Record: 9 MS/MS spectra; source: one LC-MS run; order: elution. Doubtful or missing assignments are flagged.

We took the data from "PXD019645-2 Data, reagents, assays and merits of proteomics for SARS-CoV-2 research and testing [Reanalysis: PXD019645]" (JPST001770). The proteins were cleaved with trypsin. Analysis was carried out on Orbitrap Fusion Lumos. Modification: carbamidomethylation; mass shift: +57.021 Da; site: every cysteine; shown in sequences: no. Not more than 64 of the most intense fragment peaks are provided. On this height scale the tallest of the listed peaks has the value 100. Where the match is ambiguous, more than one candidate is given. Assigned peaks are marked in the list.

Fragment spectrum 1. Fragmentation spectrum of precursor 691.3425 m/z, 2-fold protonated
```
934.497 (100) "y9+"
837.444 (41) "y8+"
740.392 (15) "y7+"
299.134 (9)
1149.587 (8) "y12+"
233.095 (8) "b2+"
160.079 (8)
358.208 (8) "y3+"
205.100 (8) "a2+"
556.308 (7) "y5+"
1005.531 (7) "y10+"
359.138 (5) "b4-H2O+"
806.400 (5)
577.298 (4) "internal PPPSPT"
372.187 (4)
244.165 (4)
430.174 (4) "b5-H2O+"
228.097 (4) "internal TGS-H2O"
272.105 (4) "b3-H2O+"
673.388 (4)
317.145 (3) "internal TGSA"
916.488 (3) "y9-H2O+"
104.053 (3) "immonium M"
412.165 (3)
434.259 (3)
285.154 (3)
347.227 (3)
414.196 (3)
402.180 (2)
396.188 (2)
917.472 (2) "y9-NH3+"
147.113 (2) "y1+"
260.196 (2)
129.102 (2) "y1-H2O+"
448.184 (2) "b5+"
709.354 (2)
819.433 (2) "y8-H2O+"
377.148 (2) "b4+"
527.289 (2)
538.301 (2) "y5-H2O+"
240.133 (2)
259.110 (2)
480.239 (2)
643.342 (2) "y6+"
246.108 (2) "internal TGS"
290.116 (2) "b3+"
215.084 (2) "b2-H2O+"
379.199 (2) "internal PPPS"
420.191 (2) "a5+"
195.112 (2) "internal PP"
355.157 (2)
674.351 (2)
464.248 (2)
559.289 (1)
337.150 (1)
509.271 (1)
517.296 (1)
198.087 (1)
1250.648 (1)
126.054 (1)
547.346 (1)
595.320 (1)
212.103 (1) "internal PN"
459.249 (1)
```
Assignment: MTGSAPPPSPTPNK
How sure: secure
Modified residues: none
Calculated monoisotopic mass: 1380.6708 Da
Observed mass: 1380.670 Da

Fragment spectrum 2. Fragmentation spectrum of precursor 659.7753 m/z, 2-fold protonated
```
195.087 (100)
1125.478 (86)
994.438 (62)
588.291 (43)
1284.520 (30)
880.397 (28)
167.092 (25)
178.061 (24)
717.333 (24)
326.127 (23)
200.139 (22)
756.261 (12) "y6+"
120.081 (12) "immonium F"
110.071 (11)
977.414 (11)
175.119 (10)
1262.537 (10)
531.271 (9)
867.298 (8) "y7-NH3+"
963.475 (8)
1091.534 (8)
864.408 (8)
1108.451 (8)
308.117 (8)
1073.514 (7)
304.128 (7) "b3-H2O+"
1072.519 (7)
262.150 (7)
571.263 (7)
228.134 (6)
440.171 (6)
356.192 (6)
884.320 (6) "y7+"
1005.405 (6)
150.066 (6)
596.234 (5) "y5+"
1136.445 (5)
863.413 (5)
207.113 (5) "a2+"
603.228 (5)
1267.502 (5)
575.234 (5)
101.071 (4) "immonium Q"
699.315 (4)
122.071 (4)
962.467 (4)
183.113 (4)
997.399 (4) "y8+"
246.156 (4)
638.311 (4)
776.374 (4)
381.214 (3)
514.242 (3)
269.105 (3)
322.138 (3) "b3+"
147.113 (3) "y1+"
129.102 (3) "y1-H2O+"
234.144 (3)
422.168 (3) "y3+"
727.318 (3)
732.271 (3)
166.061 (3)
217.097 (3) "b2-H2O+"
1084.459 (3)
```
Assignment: FSSLQCSSCDK
How sure: probable
Modified residues: only the fixed ones
Calculated monoisotopic mass: 1317.5329 Da
Observed mass: 1317.536 Da

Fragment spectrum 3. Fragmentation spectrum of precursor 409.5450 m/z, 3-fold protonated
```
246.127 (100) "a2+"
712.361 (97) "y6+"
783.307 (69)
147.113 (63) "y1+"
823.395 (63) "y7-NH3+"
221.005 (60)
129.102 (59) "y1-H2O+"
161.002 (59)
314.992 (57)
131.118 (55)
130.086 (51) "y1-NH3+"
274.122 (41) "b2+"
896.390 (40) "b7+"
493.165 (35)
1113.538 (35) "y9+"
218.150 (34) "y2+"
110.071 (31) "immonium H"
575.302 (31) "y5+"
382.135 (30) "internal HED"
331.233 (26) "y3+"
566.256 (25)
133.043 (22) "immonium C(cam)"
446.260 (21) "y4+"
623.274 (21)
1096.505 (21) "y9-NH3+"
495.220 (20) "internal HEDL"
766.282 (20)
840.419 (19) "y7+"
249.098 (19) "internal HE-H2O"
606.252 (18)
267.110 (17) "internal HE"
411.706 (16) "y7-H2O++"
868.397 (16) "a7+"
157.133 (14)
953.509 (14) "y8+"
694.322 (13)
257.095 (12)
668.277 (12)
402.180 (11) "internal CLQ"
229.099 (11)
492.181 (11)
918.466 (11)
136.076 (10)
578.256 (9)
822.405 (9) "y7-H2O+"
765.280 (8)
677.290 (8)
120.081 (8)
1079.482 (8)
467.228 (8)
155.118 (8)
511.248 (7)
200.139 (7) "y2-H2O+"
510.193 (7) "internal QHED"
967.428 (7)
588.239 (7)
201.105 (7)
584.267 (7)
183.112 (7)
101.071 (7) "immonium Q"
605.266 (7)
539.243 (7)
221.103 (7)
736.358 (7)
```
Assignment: LCLQHEDLAK
How sure: secure
Modified residues: only the fixed ones
Calculated monoisotopic mass: 1225.6125 Da
Observed mass: 1225.613 Da

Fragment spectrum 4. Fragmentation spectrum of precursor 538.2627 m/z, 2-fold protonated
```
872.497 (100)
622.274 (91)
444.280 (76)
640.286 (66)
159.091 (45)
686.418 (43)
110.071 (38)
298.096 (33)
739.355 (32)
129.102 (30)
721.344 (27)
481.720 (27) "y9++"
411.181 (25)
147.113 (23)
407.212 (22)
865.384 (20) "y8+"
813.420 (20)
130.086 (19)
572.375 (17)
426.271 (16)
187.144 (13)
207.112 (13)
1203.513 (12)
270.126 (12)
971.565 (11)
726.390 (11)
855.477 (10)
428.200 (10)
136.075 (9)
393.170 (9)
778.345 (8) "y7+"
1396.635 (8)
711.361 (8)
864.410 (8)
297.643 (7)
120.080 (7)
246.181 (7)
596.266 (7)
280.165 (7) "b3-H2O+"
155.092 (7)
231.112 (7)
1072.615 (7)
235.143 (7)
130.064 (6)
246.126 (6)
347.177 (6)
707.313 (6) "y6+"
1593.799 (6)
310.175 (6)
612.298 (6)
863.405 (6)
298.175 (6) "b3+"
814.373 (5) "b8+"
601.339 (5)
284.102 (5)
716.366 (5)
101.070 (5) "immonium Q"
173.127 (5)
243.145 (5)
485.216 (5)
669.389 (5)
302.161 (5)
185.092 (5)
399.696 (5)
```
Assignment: LPSAADMQSR
How sure: probable
Modified residues: none
Calculated monoisotopic mass: 1074.5128 Da
Observed mass: 1074.511 Da

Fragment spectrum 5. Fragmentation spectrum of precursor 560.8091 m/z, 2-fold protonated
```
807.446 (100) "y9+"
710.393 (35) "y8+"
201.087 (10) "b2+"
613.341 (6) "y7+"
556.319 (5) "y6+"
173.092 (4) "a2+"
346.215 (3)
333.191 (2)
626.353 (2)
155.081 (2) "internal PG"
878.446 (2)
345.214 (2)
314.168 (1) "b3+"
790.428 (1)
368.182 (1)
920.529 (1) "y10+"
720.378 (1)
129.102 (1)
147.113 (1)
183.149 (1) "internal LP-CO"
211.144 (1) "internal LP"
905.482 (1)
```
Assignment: AELPPGPGAVGR
How sure: probable
Modified residues: none
Calculated monoisotopic mass: 1119.6037 Da
Observed mass: 1119.604 Da

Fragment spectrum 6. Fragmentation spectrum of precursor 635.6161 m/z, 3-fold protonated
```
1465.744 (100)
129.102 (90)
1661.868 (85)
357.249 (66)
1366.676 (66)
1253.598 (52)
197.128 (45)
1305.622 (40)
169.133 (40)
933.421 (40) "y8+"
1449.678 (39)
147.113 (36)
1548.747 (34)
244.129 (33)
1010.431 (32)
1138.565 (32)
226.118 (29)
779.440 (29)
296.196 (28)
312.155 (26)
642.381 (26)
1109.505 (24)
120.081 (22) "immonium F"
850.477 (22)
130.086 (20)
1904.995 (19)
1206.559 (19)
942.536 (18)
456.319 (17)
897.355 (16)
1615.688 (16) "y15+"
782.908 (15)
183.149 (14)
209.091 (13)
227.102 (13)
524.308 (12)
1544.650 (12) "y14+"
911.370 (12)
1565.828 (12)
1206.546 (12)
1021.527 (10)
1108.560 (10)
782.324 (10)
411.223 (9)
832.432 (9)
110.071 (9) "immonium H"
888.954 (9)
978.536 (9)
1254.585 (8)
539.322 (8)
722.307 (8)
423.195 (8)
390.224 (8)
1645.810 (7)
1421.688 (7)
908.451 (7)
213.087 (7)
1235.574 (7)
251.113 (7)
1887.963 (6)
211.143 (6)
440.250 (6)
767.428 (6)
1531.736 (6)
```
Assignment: AAFADSSGQHPPDACAFR
How sure: uncertain
Also possible: NGNTNSLNSSSPNPMENK, outside chance
The fragments do not clearly separate these candidates.
Observed mass: 1903.826 Da
Likely co-fragmented peptide: KDPVVLDCQAHGEVPIK, 3+, precursor 635.67. Ions: y1+ 147.113, b2+ 244.129, y3+ 357.249, b4+ 440.250, y4+ 456.319, b5+ 539.322, y6+ 642.381, b7+ 767.428, y7+ 779.440, y8+ 850.477, y9+ 978.536, y10+ 1138.565, y11+ 1253.598, y12+ 1366.676, b13+ 1449.678, y13+ 1465.744, b14+ 1548.747, b15+ 1645.810, y15+ 1661.868

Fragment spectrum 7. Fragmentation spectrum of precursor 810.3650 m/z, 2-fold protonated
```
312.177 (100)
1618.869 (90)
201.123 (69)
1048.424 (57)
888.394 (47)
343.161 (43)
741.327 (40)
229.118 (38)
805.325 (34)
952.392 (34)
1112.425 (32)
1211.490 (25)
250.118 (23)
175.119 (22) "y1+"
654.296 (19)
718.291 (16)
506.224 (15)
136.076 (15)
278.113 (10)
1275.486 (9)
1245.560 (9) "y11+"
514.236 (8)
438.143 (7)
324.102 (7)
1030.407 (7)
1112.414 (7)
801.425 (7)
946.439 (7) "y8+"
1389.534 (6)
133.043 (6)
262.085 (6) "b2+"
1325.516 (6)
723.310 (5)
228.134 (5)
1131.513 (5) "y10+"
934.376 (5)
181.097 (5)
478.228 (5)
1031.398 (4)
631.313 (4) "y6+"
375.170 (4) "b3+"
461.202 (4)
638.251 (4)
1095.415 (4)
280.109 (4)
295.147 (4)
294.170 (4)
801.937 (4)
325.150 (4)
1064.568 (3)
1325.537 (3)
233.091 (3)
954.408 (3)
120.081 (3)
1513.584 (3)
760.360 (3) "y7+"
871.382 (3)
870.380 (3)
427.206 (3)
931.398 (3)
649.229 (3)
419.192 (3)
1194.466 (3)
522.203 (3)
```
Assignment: M(+15.99)NINGQWEGEVNGR
How sure: probable
Modified residues: oxidation on M1
Calculated monoisotopic mass: 1618.7158 Da
Observed mass: 1618.715 Da

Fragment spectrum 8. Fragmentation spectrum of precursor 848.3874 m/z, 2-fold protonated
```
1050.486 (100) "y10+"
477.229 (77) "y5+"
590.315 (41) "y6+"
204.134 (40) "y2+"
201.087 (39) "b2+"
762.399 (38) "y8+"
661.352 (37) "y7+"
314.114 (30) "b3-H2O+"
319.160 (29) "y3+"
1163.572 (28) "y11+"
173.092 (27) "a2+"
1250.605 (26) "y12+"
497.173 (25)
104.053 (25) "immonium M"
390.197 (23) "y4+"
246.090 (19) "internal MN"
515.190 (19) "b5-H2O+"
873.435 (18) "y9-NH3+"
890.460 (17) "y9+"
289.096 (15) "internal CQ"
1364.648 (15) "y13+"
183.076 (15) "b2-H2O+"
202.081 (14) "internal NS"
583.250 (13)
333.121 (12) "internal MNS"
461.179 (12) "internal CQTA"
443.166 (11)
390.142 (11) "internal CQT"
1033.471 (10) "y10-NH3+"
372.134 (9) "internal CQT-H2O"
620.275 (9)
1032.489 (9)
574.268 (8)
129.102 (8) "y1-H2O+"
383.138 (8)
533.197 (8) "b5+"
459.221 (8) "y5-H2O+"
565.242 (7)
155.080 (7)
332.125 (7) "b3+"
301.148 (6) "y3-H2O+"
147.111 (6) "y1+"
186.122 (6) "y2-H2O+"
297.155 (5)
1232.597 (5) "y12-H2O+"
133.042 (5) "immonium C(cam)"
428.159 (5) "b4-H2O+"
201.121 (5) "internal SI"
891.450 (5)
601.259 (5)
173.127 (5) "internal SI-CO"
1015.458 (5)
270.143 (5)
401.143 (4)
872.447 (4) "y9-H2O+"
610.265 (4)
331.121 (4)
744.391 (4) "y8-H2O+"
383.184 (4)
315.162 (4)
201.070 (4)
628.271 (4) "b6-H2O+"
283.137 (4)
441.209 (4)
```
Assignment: EAMNSICQTALSADGK
How sure: secure
Modified residues: only the fixed ones
Calculated monoisotopic mass: 1694.7604 Da
Observed mass: 1694.760 Da

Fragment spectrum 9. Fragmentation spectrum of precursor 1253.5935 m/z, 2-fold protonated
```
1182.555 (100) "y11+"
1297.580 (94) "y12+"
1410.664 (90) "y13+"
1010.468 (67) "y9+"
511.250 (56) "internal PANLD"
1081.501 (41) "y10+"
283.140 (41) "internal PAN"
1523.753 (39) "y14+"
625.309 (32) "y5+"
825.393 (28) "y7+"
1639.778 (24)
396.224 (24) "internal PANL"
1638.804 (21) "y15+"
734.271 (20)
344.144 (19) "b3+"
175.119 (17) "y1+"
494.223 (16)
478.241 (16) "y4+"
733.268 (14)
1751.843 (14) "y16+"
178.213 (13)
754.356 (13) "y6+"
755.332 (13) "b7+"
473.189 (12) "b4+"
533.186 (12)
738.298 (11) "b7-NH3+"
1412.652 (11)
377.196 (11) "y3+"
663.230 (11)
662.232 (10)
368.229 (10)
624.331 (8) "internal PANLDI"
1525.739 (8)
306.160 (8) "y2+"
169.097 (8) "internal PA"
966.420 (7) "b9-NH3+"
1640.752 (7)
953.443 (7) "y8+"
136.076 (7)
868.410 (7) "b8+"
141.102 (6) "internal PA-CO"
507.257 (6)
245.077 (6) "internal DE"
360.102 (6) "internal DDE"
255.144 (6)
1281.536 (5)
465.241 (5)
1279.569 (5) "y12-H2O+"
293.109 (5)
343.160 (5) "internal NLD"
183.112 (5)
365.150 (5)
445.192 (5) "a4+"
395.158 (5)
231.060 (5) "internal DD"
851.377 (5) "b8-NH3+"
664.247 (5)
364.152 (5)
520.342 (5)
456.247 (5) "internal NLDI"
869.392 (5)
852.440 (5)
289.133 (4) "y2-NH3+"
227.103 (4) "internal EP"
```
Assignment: IDDEPANLDILDTAGQAEFTAMR
How sure: secure
Modified residues: none
Calculated monoisotopic mass: 2505.1693 Da
Observed mass: 2505.172 Da